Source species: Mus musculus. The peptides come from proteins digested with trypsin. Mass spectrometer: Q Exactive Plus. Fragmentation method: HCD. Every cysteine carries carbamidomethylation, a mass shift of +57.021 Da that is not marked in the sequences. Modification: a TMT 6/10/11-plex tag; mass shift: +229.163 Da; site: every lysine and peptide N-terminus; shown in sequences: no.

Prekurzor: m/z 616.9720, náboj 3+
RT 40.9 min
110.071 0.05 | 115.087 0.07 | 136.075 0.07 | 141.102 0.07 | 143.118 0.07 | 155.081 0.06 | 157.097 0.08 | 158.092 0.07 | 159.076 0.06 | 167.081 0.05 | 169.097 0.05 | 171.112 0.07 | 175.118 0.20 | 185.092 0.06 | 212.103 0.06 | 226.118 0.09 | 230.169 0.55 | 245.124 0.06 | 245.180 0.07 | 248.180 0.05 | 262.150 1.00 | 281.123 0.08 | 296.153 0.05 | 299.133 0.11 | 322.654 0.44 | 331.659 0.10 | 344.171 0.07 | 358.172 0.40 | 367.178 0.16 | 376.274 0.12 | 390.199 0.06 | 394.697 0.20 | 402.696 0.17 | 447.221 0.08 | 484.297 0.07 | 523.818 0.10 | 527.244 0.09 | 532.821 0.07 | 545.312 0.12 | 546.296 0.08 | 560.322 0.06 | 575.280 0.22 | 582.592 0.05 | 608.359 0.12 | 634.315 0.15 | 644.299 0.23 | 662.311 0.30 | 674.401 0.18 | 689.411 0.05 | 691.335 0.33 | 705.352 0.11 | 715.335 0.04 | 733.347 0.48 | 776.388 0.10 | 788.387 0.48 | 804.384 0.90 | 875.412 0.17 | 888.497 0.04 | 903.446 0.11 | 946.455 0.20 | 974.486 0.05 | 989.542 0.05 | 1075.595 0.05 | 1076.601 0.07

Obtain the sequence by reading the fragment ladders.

Converting the precursor at m/z 616.9720 (3+) to neutral mass gives 1847.894 Da.

y fragments, read from the C-terminus, starting with one water and one proton (19.018):
y1 175.118: +156.100 = R
y2 262.150: +87.032 = S
y? 634.315: +372.165 = a mass that would fit W + W
y? 691.335: +57.020 = G
y? 788.387: +97.052 = P
y? 875.412: +87.025 = S
y? 946.455: +71.043 = A
Step from the final y ion to the whole peptide (MH+): 902.45 = a stretch of undetermined residues

b series | from N-terminus | start H+ (1.007):
b1 390.199: +389.192 = C(+57.02) with the terminal +229.16
b2 447.221: +57.022 = G
b3 575.280: +128.059 = Q
b4 662.311: +87.031 = S
b5 733.347: +71.036 = A
b6 804.384: +71.037 = A
b7 903.446: +99.062 = V
b8 974.486: +71.040 = A

Reading, N- to C-terminus: CGQSAAVASPG(372.165 Da)SR (unresolved stretches are given as masses).

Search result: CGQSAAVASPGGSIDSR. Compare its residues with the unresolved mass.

372.165 = GSID (calculated 372.164)
Its calculated mass is 1847.900 Da, and the precursor gives 1847.894.

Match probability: 0.99
Ion assignments: 143.118 is internal AV-CO; 155.081 is internal PG; 157.097 is internal SP-CO; 158.092 is y1-NH3; 159.076 is internal SA; 167.081 is internal SP-H2O; 171.112 is internal AV; 175.118 is y1; 185.092 is internal SP; 212.103 is internal PGG; 230.169 is whole tag; 245.124 is y2-NH3; 262.150 is y2; 299.133 is internal SPGG; 358.172 is internal QSAA; 390.199 is b1; 394.697 is y8++; 447.221 is b2; 527.244 is internal PGGSID; 575.280 is b3; 634.315 is y6; 644.299 is b4-H2O; 662.311 is b4; 691.335 is y7; 705.352 is a5; 715.335 is b5-H2O; 733.347 is b5; 776.388 is a6; 788.387 is y8; 804.384 is b6; 875.412 is y9; 903.446 is b7; 946.455 is y10; 974.486 is b8